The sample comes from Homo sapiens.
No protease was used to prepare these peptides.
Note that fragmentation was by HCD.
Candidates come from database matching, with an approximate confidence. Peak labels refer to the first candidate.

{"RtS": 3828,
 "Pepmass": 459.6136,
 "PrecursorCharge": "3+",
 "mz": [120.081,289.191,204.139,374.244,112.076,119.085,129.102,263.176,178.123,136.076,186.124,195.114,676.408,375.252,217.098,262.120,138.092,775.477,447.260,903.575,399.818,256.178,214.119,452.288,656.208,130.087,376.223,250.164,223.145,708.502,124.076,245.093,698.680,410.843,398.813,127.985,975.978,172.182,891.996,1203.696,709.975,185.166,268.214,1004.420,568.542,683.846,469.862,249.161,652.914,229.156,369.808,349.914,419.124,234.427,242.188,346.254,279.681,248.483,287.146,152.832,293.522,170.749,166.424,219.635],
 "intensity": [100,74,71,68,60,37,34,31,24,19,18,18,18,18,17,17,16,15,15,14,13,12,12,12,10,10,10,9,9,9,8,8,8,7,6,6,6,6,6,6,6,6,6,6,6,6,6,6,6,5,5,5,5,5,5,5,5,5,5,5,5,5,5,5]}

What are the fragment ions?
  376.223 y4
  447.260 y5
  676.408 y7
  775.477 y8
  903.575 y9
  452.288 y9++
  262.120 b2
  129.102 y1-H2O
  130.087 y1-NH3
  245.093 b2-NH3
  120.081 immonium F

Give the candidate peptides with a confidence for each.
FNVLKVTKAAGTK, firm, 98%